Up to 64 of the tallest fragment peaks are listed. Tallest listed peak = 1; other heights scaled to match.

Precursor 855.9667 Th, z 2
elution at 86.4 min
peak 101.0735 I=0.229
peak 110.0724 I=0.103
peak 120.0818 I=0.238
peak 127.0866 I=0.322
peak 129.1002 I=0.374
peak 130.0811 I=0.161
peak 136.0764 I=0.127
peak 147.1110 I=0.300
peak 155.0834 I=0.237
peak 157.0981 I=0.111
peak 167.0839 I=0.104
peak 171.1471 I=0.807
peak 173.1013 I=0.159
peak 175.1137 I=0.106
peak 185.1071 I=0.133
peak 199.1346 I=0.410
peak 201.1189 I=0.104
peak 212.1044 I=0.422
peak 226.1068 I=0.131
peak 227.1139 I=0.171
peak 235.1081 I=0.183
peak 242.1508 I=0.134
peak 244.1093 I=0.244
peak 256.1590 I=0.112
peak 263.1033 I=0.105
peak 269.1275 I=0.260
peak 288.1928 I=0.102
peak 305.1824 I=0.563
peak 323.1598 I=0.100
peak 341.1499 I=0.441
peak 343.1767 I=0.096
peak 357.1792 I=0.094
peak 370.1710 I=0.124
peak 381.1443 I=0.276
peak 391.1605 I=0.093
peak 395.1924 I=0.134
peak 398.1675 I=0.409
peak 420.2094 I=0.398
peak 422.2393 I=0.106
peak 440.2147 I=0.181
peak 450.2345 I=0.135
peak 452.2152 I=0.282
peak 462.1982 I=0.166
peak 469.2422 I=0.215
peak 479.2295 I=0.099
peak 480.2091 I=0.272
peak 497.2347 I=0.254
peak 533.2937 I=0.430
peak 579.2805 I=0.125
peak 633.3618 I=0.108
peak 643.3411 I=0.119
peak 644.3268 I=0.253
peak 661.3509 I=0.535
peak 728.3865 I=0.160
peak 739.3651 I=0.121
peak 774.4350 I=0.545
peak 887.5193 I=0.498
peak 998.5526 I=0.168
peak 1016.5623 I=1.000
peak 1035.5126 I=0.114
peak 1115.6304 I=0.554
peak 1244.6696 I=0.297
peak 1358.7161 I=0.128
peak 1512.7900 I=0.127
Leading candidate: VVGPNEVELIQLDGTK [0.99]
Elemental formula: C75H127N19O26
Monoisotopic mass: 1709.9200 Da
Error: -0.7 ppm
Share of listed intensity explained: 58%
Fragment ions:
- int. GP-CO, 127.0866
- y1, 147.1110
- int. GP, 155.0834
- int. VG, 157.0981
- a2, 171.1471
- int. PN, 212.1044
- int. IQ, 242.1508
- y3, 305.1824
- int. QLD, 357.1792
- int. GPNE, 398.1675
- y4, 420.2094
- int. PNEV, 440.2147
- b5-NH3, 450.2345
- y5, 533.2937
- b6-NH3, 579.2805
- y6-H2O, 643.3411
- y6-NH3, 644.3268
- y6, 661.3509
- y13++, 728.3865
- y7, 774.4350
- y8, 887.5193
- y9-H2O, 998.5526
- y9, 1016.5623
- y10, 1115.6304
- y11, 1244.6696
- y12, 1358.7161
- y14, 1512.7900

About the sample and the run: The biological source of the sample is Solanum tuberosum. Recorded for this sample: material: tuber tissue. Proteins were cut into peptides with trypsin. Spectra were acquired on Q Exactive.